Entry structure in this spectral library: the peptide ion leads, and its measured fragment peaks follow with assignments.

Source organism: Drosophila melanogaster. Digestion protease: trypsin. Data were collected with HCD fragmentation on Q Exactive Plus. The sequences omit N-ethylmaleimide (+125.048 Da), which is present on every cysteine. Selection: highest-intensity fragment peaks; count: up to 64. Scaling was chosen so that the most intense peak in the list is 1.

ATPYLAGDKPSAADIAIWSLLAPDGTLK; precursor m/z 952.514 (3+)
```text
630.346 1.000 <y6>
701.383 0.847 <y7>
814.467 0.559 <y8>
1014.583 0.415 <y10>
771.893 0.410 <b16^2>
1200.662 0.389 <y11>
927.550 0.253 <y9>
679.833 0.232 <b14^2>
736.375 0.208 <b15^2>
1542.780 0.156 <b16>
1655.865 0.154 <b17>
1358.659 0.150 <b14>
685.851 0.145
418.266 0.142 <y4>
926.457 0.142
593.791 0.137
828.435 0.128 <b17^2>
762.888 0.118 <b16-H2O^2>
921.475 0.106 <b18^2>
617.330 0.099 <b6>
369.192 0.096 <internal IWS-H2O>
546.292 0.089 <b5>
1313.752 0.082 <y12>
1471.743 0.078 <b15>
683.372 0.068 <y7-H2O>
612.336 0.067 <y6-H2O>
374.207 0.064 <internal PYL>
997.491 0.064 <b10-NH3>
1242.618 0.064
650.332 0.064
955.986 0.060 <b19-H2O^2>
715.352 0.059
1110.579 0.058
886.408 0.056
1370.693 0.055
555.278 0.054 <internal PSAADI>
1039.541 0.053
964.990 0.053 <b19^2>
261.123 0.052 <internal PY>
599.319 0.052 <b6-H2O>
745.387 0.051
528.281 0.049 <b5-H2O>
722.377 0.048
727.369 0.048 <b15-H2O^2>
1384.792 0.048 <y13>
742.394 0.045
1186.573 0.044
1483.778 0.043
855.419 0.043
371.156 0.043 <internal PDGT>
445.245 0.042 <internal PYLA>
233.129 0.041 <internal PY-CO>
1012.526 0.040 <b20-H2O^2>
1299.656 0.040
433.208 0.039 <b4>
917.472 0.039 <b9>
813.372 0.038
256.108 0.037
442.194 0.036 <internal PSAAD>
1172.594 0.036 <b12>
260.197 0.036 <y2>
754.410 0.035
484.240 0.034 <internal PDGTL>
387.203 0.032 <internal IWS>
```
Estimated probability: 99%

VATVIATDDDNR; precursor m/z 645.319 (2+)
```text
806.328 1.000 <y7>
919.411 0.888 <y8>
735.291 0.470 <y6>
254.150 0.464 <b3-H2O>
353.218 0.374 <b4-H2O>
272.160 0.326 <b3>
171.113 0.252 <b2>
173.129 0.225 <internal TV-CO>
289.162 0.220 <y2>
201.124 0.205 <internal TV>
371.229 0.167 <b4>
325.224 0.166
1018.481 0.159 <y9>
129.103 0.138
1119.529 0.129 <y10>
634.242 0.115 <y5>
385.244 0.114 <internal ATVI>
519.216 0.106 <y4>
143.118 0.103 <a2>
343.234 0.096 <a4>
272.172 0.087
367.234 0.084
466.302 0.077 <b5-H2O>
175.119 0.074 <y1>
185.128 0.072 <internal IA>
635.823 0.072
788.313 0.067 <y7-H2O>
451.203 0.065 <y8-H2O^2>
790.391 0.064
185.165 0.063 <internal VI-CO>
612.357 0.061
213.160 0.059 <internal VI>
147.113 0.057
484.313 0.057 <b5>
89.592 0.057
861.432 0.054
460.208 0.054 <y8^2>
404.186 0.052 <y3>
537.338 0.049 <b6-H2O>
901.397 0.049 <y8-H2O>
228.134 0.047
102.156 0.045
110.072 0.044
130.086 0.042
270.145 0.042
586.780 0.042 <y11-H2O^2>
97.171 0.042
155.118 0.040
288.202 0.039
249.090 0.038
438.272 0.036
214.053 0.036
261.090 0.036
456.316 0.035 <a5>
456.283 0.035
600.380 0.035
215.139 0.034
97.168 0.034
227.138 0.034
1190.561 0.034 <y11>
551.262 0.033 <y10-H2O^2>
402.282 0.033
649.283 0.032
284.196 0.032 <internal VIA>
```
Estimated probability: 99%

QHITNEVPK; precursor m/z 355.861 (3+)
```text
244.166 1.000 <y2>
285.010 0.709
91.058 0.578
86.097 0.418 <L/I immonium>
249.098 0.325 <b2-NH3>
420.702 0.312
321.826 0.304
129.102 0.299 <y1-H2O>
288.203 0.296
272.172 0.288
345.162 0.236
147.113 0.232 <y1>
84.081 0.228 <K-NH3 immonium>
200.139 0.209
373.081 0.205
371.679 0.200
102.055 0.193 <E immonium>
87.056 0.183 <N immonium>
326.164 0.181
226.155 0.167 <y2-H2O>
249.185 0.144
84.045 0.135 <E-H2O immonium>
343.234 0.129 <y3>
183.113 0.125
286.009 0.123
110.072 0.121 <H immonium>
362.183 0.121 <b3-NH3>
175.119 0.116
379.209 0.107 <b3>
303.020 0.100
101.072 0.097 <a1>
74.061 0.095 <y1^2>
130.087 0.094 <y1-NH3>
325.673 0.084
706.315 0.084 <b6-NH3>
248.114 0.082 <b2-H2O>
268.978 0.078
380.192 0.077
266.125 0.077 <b2>
403.230 0.069
334.677 0.067
88.040 0.063
101.108 0.062 <K immonium>
270.648 0.062
221.103 0.061
477.245 0.060
128.107 0.056
723.343 0.056 <b6>
577.275 0.053 <b5-NH3>
380.687 0.053
209.128 0.053
472.277 0.053 <y4>
173.129 0.052
553.201 0.052
454.267 0.051 <y4-H2O>
361.199 0.050 <b3-H2O>
445.220 0.049
349.529 0.047
362.674 0.046
155.118 0.044
462.246 0.043 <b4-H2O>
540.289 0.043
141.102 0.042
388.210 0.042
```
Estimated probability: 99%

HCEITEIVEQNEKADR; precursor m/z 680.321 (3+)
```text
750.365 1.000
951.430 0.665 <b7>
838.341 0.619 <b6>
989.465 0.515 <y8>
185.165 0.455 <internal IV-CO>
793.881 0.394
366.123 0.331 <b2>
732.364 0.331 <y6>
175.119 0.325 <y1>
213.160 0.314 <internal IV>
1088.534 0.305 <y9>
860.422 0.268 <y7>
951.950 0.260
837.420 0.218 <y14^2>
489.279 0.196 <y4>
674.650 0.195 <p-NH3^3>
1050.494 0.182 <b8>
361.183 0.176 <y3>
342.203 0.169 <internal EIV>
544.771 0.164 <y9^2>
716.361 0.158 <y12^2>
495.236 0.157 <y8^2>
215.139 0.153 <internal IT>
338.129 0.144 <a2>
422.202 0.134 <y7-NH3^2>
608.250 0.131 <b4>
843.394 0.125 <y7-NH3>
618.321 0.124 <y5>
1402.673 0.122
245.165 0.120
674.315 0.114 <p-H2O^3>
243.134 0.110 <internal EI>
476.216 0.108 <b7^2>
495.165 0.106 <b3>
914.947 0.103
972.438 0.101 <y8-NH3>
820.329 0.101 <b6-H2O>
358.107 0.098 <internal CE>
1179.534 0.096 <b9>
1201.618 0.095 <y10>
688.831 0.095
772.901 0.094 <y13^2>
147.113 0.092
701.839 0.091
334.140 0.091
933.412 0.090 <b7-H2O>
954.430 0.085
430.715 0.083 <y7^2>
486.231 0.080 <y8-H2O^2>
201.123 0.079
850.426 0.079
691.287 0.077 <b5-H2O>
157.097 0.070
601.313 0.069 <y10^2>
971.456 0.068 <y8-H2O>
197.129 0.067 <internal IT-H2O>
673.681 0.067
421.709 0.066 <y7-H2O^2>
665.004 0.065
573.300 0.063
741.359 0.063
709.298 0.061 <b5>
234.145 0.060
477.155 0.060 <b3-H2O>
```
Estimated probability: 99%